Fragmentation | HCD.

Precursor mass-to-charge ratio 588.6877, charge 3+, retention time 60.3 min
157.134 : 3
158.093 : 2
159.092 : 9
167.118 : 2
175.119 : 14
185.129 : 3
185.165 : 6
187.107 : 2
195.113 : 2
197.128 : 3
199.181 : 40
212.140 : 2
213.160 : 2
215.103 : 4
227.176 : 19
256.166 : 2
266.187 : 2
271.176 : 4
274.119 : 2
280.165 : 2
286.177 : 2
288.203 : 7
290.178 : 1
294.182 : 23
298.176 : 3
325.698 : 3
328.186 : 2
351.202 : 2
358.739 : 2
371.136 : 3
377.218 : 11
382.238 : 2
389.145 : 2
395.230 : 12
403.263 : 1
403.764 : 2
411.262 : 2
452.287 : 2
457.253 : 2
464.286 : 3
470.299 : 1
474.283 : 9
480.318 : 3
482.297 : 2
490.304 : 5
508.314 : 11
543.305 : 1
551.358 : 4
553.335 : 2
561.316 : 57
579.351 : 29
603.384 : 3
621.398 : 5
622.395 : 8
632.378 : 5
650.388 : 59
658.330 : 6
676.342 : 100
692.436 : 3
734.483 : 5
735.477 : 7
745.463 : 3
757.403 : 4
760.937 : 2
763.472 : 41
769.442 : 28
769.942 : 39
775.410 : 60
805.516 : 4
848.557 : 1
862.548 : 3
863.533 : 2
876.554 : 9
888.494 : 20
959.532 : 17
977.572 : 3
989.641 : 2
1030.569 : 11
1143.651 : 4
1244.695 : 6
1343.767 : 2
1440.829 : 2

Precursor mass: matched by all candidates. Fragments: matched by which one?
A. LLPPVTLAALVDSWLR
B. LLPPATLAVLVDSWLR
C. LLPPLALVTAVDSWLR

The answer is LLPPVTLAALVDSWLR, option A. The matched b and y ions number 20 for A, 13 for B and 11 for C.

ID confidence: near certain, 99%
Marked peaks:
157.134: int. LA-CO
158.093: y1-NH3+
159.092: Imm-W
167.118: int. PP-CO
175.119: y1+
185.129: int. LA
185.165: int. LV-CO
187.107: int. VD-CO
195.113: int. PP
197.128: int. PV
199.181: a2+
213.160: int. LV
215.103: int. VD
227.176: b2+
256.166: int. LAA
271.176: y2-NH3+
274.119: int. SW
280.165: int. PVT-H2O
286.177: int. TLA
288.203: y2+
294.182: int. PPV
298.176: int. PVT
328.186: int. LVD
371.136: int. DSW-H2O
389.145: int. DSW
395.230: int. PPVT
411.262: int. PVTL
457.253: y3-NH3+
474.283: y3+
482.297: int. PVTLA
508.314: int. PPVTL
543.305: y4-H2O+
553.335: int. PVTLAA
561.316: y4+
579.351: int. PPVTLA
603.384: b6-H2O+
621.398: b6+
658.330: y5-H2O+
676.342: y5+
734.483: b7+
757.403: y6-H2O+
769.442: y14++
769.942: y14++ 13C
775.410: y6+
805.516: b8+
848.557: a9+
876.554: b9+
888.494: y7+
959.532: y8+
989.641: b10+
1030.569: y9+
1143.651: y10+
1244.695: y11+
1343.767: y12+
1440.829: y13+